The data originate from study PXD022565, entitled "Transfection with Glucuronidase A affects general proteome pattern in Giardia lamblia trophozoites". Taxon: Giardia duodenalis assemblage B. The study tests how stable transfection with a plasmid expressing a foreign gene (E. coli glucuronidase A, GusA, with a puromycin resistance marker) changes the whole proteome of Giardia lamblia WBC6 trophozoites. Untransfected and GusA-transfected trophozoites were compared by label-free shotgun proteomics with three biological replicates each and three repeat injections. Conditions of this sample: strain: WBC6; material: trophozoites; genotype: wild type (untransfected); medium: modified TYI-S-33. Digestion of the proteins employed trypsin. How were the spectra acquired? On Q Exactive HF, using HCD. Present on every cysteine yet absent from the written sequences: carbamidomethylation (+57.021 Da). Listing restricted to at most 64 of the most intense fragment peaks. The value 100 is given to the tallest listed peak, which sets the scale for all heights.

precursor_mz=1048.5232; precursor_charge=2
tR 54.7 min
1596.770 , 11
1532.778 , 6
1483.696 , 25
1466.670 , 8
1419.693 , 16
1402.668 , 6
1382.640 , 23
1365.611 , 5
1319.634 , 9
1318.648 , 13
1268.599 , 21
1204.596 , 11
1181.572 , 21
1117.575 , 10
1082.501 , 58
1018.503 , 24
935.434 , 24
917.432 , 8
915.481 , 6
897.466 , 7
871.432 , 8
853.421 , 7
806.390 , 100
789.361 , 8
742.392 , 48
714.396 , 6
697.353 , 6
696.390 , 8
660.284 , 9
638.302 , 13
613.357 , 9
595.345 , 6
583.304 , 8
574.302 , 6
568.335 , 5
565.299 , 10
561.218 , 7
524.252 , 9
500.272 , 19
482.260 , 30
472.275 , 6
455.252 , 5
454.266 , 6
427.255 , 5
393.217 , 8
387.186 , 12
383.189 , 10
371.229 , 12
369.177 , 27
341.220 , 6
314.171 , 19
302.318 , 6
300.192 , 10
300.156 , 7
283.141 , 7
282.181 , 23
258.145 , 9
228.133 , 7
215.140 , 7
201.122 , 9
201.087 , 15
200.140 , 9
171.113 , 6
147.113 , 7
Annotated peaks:
m/z 147.113: y1 +K
m/z 393.217: y3 +M(+15.99)V
m/z 524.252: y4 +M
m/z 638.302: y5 +N
m/z 806.390: y7 +PA
m/z 935.434: y8 +E
m/z 1082.501: y9 +F
m/z 1181.572: y10 +V
m/z 1268.599: y11 +S
m/z 1382.640: y12 +N
m/z 1483.696: y13 +T
m/z 1596.770: y14 +L
m/z 201.122: b2 +LS
m/z 300.192: b3 +V
m/z 371.229: b4 +A
m/z 500.272: b5 +E
m/z 613.357: b6 +L
m/z 714.396: b7 +T
m/z 915.481: b9 +NS
m/z 574.302: y5-CH4SO
m/z 742.392: y7-CH4SO
m/z 789.361: y7-NH3
m/z 871.432: y8-CH4SO
m/z 917.432: y8-H2O
m/z 1018.503: y9-CH4SO
m/z 1117.575: y10-CH4SO
m/z 1204.596: y11-CH4SO
m/z 1318.648: y12-CH4SO
m/z 1365.611: y12-NH3
m/z 1419.693: y13-CH4SO
m/z 1466.670: y13-NH3
m/z 1532.778: y14-CH4SO
m/z 282.181: b3-H2O
m/z 482.260: b5-H2O
m/z 595.345: b6-H2O
m/z 696.390: b7-H2O
m/z 897.466: b9-H2O
m/z 472.275: a5
m/z 171.113: int VA
m/z 201.087: int AE
m/z 215.140: int LT
m/z 258.145: int SVA
m/z 283.141: int PAN
m/z 300.156: int VAE
m/z 314.171: int AEL
m/z 387.186: int SVAE
m/z 561.218: int PANMM(+15.99)
m/z 660.284: int PANMM(+15.99)V
Best match: LSVAELTNSVFEPANMM(+15.99)VK [95%]
Elemental formula: C91H150N22O30S2 | Theoretical neutral mass: 2095.0330 Da | Precursor mass error: -0.5 ppm